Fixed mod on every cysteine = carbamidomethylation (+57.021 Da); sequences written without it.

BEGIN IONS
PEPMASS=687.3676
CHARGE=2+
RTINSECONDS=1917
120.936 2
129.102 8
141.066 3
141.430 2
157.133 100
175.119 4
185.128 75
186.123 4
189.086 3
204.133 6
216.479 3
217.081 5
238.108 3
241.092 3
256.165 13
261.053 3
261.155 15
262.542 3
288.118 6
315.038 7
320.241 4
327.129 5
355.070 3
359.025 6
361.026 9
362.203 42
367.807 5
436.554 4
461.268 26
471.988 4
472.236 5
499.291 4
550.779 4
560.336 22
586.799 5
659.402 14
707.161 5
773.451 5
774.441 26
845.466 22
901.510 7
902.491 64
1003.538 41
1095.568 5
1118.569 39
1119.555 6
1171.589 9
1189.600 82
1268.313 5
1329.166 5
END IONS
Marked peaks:
| m/z | ion |
|---|---|
| 204.133 | y2 +GK |
| 261.155 | y3 +G |
| 362.203 | y4 +T |
| 461.268 | y5 +V |
| 560.336 | y6 +V |
| 659.402 | y7 +V |
| 774.441 | y8 +N(deam) |
| 845.466 | y9 +A |
| 902.491 | y10 +G |
| 1003.538 | y11 +T |
| 1118.569 | y12 +D |
| 1189.600 | y13 +A |
| 185.128 | b2 +AI |
| 256.165 | b3 +A |
| 472.236 | b5 +DT |
| 129.102 | y1-H2O |
| 186.123 | y2-H2O |
| 550.779 | y12-H2O²⁺ |
| 1171.589 | y13-H2O |
| 586.799 | y13-NH3²⁺ |
| 1095.568 | b12-H2O |
| 157.133 | a2 |
| 189.086 | internal DT-CO |
| 217.081 | internal DT |
| 288.118 | internal ADT |
Call: AIADTGAN(deam)VVVTGGK, very strong, 99%
Modified residues: deamidation on N8
Chemical formula: C58H100N16O22
Theoretical neutral mass: 1372.7198 Da
Precursor error: +0.6 ppm
Explained intensity: 85%
Backbone bonds with an ion: 12 of 14

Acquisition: The analysed material came from Homo sapiens. Enzyme used for proteolysis: trypsin. Note that fragmentation was by HCD.